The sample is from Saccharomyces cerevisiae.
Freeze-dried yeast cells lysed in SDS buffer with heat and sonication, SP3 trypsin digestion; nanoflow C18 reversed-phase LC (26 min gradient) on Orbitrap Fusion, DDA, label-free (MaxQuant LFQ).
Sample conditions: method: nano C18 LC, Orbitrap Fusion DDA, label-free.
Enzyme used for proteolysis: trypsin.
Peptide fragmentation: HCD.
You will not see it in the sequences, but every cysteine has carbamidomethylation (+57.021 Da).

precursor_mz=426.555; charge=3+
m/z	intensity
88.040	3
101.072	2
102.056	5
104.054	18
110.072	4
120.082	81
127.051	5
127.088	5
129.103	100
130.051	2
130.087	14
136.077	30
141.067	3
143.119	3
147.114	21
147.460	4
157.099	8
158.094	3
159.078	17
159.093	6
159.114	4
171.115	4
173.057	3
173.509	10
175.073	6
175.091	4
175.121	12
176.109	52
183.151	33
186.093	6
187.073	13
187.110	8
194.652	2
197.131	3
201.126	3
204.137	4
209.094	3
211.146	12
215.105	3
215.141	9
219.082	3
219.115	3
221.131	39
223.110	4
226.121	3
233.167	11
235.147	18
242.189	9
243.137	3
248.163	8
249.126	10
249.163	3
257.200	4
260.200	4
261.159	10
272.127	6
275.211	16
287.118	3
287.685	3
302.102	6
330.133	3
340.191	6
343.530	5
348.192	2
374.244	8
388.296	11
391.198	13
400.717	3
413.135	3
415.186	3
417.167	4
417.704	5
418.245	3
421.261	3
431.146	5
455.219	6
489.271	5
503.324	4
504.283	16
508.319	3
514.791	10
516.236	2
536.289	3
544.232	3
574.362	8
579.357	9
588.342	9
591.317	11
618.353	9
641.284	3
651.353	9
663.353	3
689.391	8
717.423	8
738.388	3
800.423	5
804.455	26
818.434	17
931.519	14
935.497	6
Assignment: GVDAMSVDDLKK, probability 99%
Modified residues: none | Chemical formula: C53H92N14O20S | Share of listed intensity explained: 27% | Taxon: Saccharomyces cerevisiae
Fragment ions:
129.103	a2
804.455	y7
147.114	y1
104.054	imm. M
275.211	y2
130.087	y1-17
388.296	y3
618.353	y5
157.099	b2
717.423	y6
935.497	y8
272.127	b3
417.167	internal-SVDD
503.324	y4
257.200	y2-18
88.040	imm. D
330.133	internal-VDD
194.652	y3(2+)